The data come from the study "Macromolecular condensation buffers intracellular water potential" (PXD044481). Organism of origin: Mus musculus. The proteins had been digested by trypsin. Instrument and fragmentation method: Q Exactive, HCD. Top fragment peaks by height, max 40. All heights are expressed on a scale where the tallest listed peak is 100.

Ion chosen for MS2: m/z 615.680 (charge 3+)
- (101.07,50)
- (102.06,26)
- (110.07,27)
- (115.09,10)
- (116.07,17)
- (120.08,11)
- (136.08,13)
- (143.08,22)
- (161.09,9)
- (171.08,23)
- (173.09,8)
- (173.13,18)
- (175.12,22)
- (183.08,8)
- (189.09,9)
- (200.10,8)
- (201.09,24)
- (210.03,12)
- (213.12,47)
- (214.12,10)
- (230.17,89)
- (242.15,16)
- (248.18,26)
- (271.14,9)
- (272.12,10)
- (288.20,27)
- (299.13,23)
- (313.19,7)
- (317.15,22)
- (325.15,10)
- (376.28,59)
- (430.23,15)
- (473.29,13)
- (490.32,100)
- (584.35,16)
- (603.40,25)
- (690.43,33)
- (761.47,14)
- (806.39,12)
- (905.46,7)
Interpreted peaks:
490.32	y2
230.17	cleaved tag
376.28	y1
101.07	imm(Q)
690.43	y4
102.06	imm(E)
603.40	y3
299.13	b3-H2O
171.08	b2-H2O
317.15	b3
430.23	b4
761.47	y5
473.29	y2-NH3
214.12	internal AAA
272.12	internal AAE
189.09	b2
271.14	internal QAA
161.09	a2
313.19	internal LQA
Proposed sequence: STQLLQAAAAEASLNK[+229.1629] (0.99)
Modified residues: a TMT 6/10/11-plex tag on K16 | Elemental formula: C76[13C]4H138N21[15N]O27 | Share of listed intensity explained: 60% | Bond coverage: 8 of 15 | Protein match: AP2-associated protein kinase 1 (Aak1, Q3UHJ0) | Residues: 650-665 | Organism: Mus musculus | Order not shown by the fragments: S1-T2, L5-E11